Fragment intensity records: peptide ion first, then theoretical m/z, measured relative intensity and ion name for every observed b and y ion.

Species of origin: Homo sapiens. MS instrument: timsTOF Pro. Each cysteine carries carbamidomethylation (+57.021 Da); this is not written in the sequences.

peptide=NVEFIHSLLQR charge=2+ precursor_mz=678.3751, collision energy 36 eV
(343.161;77) b3
(490.230;66) b4
(529.346;61) y4
(603.314;47) b5
(616.378;51) y5
(740.373;83) b6
(753.437;72) y6
(866.521;100) y7
(1013.589;7) y8
(1142.632;36) y9
(1241.700;6) y10

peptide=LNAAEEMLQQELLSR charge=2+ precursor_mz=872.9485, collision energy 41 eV
(262.151;68) y2
(370.208;58) b4
(375.235;100) y3
(499.251;69) b5
(617.362;79) y5
(628.294;48) b6
(745.420;77) y6
(872.418;64) b8
(873.479;55) y7
(986.563;57) y8
(1117.603;65) y9
(1128.535;61) b10
(1257.578;43) b11
(1370.662;28) b12
(1446.726;41) y12
(1517.763;29) y13

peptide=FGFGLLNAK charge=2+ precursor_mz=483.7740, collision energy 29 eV
(409.187;50) b4
(445.277;100) y4
(558.361;60) y5
(615.382;67) y6
(762.451;47) y7
(819.472;50) y8

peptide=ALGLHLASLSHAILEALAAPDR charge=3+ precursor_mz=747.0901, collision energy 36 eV
(387.199;50) y3
(458.236;40) y4
(492.293;55) b5
(529.273;54) y5
(550.814;69) b11++
(586.333;100) b12++
(605.377;32) b6
(638.854;53) y12++
(642.357;74) y6
(642.875;54) b13++
(676.414;51) b7
(699.417;58) b14++
(713.394;70) y7
(763.446;40) b8
(763.938;52) b15++
(799.457;60) b16++
(817.947;56) y16++
(842.437;85) y8
(855.999;49) b17++
(874.489;58) y17++
(876.530;42) b9
(891.517;55) b18++
(943.018;89) y18++
(955.521;44) y9
(963.562;19) b10
(1028.071;88) y20++
(1068.605;42) y10
(1139.642;61) y11
(1171.658;12) b12

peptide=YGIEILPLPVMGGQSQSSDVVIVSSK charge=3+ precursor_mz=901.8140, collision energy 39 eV
(321.177;54) y3
(334.176;61) b3
(420.245;43) y4
(463.219;54) b4
(533.329;50) y5
(576.303;31) b5
(632.398;30) y6
(689.387;54) b6
(731.466;59) y7
(786.440;100) b7
(846.493;52) y8
(899.524;60) b8
(902.959;49) y18++
(1008.028;75) y20++
(1020.557;12) y10
(1064.570;14) y21++
(1095.645;29) b10
(1148.616;35) y11
(1185.633;88) y23++
(1235.648;31) y12
(1283.707;15) b12
(1363.706;33) y13

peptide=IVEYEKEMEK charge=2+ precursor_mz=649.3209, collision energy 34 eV
(213.160;15) b2
(276.155;13) y2
(342.202;26) b3
(407.196;14) y3
(505.266;10) b4
(536.238;30) y4
(634.308;6) b5
(664.333;40) y5
(762.403;6) b6
(793.376;32) y6
(891.446;9) b7
(956.439;57) y7
(1022.486;9) b8
(1085.482;100) y8
(1151.529;10) b9
(1184.550;27) y9

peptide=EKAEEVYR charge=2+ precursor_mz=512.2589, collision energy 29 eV
(329.182;86) b3
(437.251;100) y3
(458.225;58) b4
(566.293;61) y4
(587.267;90) b5
(695.336;62) y5
(766.373;75) y6